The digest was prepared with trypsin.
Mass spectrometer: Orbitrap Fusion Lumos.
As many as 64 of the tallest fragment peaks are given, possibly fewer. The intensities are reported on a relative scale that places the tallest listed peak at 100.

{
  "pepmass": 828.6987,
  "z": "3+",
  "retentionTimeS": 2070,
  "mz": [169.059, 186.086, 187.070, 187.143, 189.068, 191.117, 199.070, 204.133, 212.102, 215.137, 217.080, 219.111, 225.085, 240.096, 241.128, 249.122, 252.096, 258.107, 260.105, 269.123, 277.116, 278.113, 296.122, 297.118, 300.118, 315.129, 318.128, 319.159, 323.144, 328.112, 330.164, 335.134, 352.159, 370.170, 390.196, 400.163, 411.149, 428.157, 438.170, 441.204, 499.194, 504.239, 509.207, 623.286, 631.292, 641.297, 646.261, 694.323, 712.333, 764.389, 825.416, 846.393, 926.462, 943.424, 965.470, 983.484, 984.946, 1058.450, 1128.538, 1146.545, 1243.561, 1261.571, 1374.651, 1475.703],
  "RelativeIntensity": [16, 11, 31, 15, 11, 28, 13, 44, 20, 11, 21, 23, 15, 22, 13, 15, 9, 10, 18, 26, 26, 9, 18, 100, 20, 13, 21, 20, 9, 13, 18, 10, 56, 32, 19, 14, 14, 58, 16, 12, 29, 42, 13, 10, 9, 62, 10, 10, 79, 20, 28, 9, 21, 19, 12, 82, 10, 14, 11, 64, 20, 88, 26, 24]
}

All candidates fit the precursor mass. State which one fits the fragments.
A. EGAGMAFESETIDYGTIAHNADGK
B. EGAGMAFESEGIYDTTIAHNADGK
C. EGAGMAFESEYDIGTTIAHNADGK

The peptide is EGAGMAFESETIDYGTIAHNADGK (A).

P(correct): 0.99
Assigned peaks:
ion	m/z
y2+	204.133
y3+	319.159
y4+	390.196
y5+	504.239
y6+	641.297
y7+	712.333
y8+	825.416
y9+	926.462
y10+	983.484
y11+	1146.545
y12+	1261.571
y12++	631.292
y13+	1374.651
y14+	1475.703
y16++	846.393
b2+	187.070
b3+	258.107
b4+	315.129
y6-H2O+	623.286
y7-H2O+	694.323
y10-H2O+	965.470
y11-H2O+	1128.538
y12-H2O+	1243.561
b2-H2O+	169.059
b3-H2O+	240.096
b4-H2O+	297.118
b5-H2O+	428.157
b6-H2O+	499.194
b7-H2O+	646.261
int. NA	186.086
int. TI-CO	187.143
int. GM	189.068
int. AF-CO	191.117
int. ES-H2O	199.070
int. TI	215.137
int. ES	217.080
int. AF	219.111
int. FE-CO	249.122
int. AGM	260.105
int. FE	277.116
int. SET-H2O	300.118
int. SET	318.128
int. AHN	323.144
int. TID	330.164
int. HNAD	438.170